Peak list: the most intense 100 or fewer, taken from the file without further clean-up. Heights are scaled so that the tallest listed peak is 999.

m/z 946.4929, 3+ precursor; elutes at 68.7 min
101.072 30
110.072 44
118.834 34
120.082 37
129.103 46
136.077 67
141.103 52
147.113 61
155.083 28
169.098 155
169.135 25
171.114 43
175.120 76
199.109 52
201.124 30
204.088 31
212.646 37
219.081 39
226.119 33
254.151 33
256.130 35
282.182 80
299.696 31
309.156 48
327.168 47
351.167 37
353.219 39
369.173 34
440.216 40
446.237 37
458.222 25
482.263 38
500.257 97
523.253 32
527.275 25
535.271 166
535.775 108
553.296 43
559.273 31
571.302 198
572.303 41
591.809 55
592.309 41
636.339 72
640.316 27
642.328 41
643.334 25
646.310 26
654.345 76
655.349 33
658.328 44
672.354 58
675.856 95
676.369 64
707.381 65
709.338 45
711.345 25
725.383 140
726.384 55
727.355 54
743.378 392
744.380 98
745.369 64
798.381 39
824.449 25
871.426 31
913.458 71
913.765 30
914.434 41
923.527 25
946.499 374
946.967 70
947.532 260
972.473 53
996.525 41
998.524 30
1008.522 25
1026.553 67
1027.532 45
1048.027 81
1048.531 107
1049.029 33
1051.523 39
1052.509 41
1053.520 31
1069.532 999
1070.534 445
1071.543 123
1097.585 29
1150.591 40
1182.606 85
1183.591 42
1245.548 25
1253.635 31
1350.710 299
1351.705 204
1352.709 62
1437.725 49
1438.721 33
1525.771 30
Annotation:
175.120,y1
446.237,y4
646.310,y6
743.378,y7
871.426,y8
972.473,y9
1069.532,y10
535.271,y10^2+
1182.606,y11
591.809,y11^2+
1253.635,y12
1350.710,y13
675.856,y13^2+
1437.725,y14
1048.027,y21^2+
458.222,b5
559.273,b6
672.354,b7
996.525,b11
1051.523,y10-H2O
1052.509,y10-NH3
155.083,b2-H2O
440.216,b5-H2O
654.345,b7-H2O
725.383,b8-H2O
141.103,internal AP-CO
169.098,internal AP
171.114,internal PT-CO
199.109,internal PT
219.081,internal M[Oxidation]A
226.119,internal QP
254.151,internal PGV
256.130,internal SPA
282.182,internal IAP
309.156,internal PTQ-H2O
327.168,internal PTQ
353.219,internal PGVV
101.072,immonium Q
535.775,y10^2+ isotope
592.309,y11^2+ isotope
655.349,b7-H2O isotope
726.384,b8-H2O isotope
744.380,y7 isotope
1048.531,y21^2+ isotope
1049.029,y21^2+ 2nd isotope
1053.520,y10-NH3 isotope
1070.534,y10 isotope
1071.543,y10 2nd isotope
1351.705,y13 isotope
1352.709,y13 2nd isotope
1438.721,y14 isotope
Candidates:
1) TAPTSTIAPGVVM[Oxidation]ASSPALPTQPAEEAAR, almost certain, 99%
PTMs: oxidation on M13; Molecular formula: C121H201N33O43S; Error: +10.3 ppm; Cleavages seen: 16 of 28; Protein match: Cyclic AMP-responsive element-binding protein 1 (CREB1, P16220); Residues: 242-270; Species: Homo sapiens

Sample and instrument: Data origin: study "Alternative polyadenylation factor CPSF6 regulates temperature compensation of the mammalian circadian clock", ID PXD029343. The analysed material came from Homo sapiens. Recorded for this sample: strain: U-2 OS; material: cells. Protease used: trypsin. Mass spectrometer Q Exactive HF, fragmentation HCD.